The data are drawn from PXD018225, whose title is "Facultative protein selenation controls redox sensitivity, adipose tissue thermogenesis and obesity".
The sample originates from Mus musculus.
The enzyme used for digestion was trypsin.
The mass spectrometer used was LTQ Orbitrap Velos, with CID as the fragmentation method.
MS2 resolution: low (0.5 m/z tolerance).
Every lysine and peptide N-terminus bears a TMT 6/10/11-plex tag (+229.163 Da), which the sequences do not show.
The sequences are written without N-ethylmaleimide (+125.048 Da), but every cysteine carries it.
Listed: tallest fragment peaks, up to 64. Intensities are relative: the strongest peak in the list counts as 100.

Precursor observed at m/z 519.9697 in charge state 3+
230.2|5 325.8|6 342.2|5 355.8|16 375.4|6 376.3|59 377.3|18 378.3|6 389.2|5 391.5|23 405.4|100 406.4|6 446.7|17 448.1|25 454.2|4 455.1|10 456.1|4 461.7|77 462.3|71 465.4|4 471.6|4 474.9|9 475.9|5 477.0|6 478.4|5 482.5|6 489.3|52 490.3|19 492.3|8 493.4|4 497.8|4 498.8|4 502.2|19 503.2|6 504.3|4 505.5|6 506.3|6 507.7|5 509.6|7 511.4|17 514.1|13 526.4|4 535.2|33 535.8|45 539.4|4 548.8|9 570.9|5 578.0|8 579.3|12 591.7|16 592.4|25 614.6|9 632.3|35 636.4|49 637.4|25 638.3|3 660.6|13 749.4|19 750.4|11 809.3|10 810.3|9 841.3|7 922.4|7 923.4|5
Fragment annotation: y_1 +K at 376.3; y_2 +L at 489.3; y_3 +F at 636.4; y_4 +L at 749.4; y_4²⁺ at 375.4; b_3²⁺ +DHC at 355.8; b_4 +V at 809.3; b_5 +L at 922.4; b_5²⁺ at 461.7; b_6²⁺ +F at 535.2; b_7²⁺ +L at 591.7; a_2 at 454.2; b_4²⁺ or y_7³⁺ at 405.4; prec-H2O³⁺ at 514.1; y_1 isotope at 377.3; y_2 isotope at 490.3; y_3 isotope at 637.4; y_4 isotope at 750.4; b_5 isotope at 923.4
Candidates:
1) DHCVLFLK (0.99)
Mods: only the fixed ones | Molecular formula: C67[13C]8H118N14[15N]2O17S | Theoretical neutral mass: 1556.8791 Da | Share of listed intensity explained: 52% | Backbone bonds with an ion: 5 of 7 | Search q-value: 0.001 | Order not fixed by the main ion series: D1-C3